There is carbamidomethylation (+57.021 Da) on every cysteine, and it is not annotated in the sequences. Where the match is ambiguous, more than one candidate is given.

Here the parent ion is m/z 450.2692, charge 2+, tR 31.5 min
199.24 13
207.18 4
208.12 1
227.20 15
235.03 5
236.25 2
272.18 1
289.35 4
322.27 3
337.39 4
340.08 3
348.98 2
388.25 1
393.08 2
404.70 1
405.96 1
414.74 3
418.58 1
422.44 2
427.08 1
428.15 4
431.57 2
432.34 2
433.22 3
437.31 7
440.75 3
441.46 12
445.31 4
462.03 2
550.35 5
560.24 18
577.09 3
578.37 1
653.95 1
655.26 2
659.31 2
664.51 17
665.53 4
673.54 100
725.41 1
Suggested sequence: LILDGVNR (0.99)
Molecular formula: C39H70N12O12 | Monoisotopic mass: 898.5236 Da | Precursor error: +0.3 ppm | Intensity explained: 69% | Measured neutral mass: 898.524 Da | Residues whose order the peaks leave open: G5-V6, N7-R8
Explained peaks: 199.24 a2 | 227.20 b2 | 289.35 y2 | 322.27 b3-H2O | 337.39 y6(2+) | 437.31 b4-H2O | 441.46 parent-H2O(2+) | 445.31 y4 | 560.24 y5 | 673.54 y6

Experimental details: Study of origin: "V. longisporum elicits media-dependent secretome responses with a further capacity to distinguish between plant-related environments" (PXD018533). Derived from Verticillium longisporum. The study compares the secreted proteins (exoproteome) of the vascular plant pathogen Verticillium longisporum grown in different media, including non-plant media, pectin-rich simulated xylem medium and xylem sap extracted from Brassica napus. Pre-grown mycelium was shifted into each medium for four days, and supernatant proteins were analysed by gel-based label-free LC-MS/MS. Recorded for this sample: strain: Vl43; material: culture supernatant (exoproteome); medium: simulated xylem medium; time: 4 days in test medium after 4 days pre-culture. Proteins were subjected to digestion with trypsin. MS2 spectra: CID, acquired on LTQ Orbitrap Velos. MS2 resolution: low (0.5 m/z tolerance).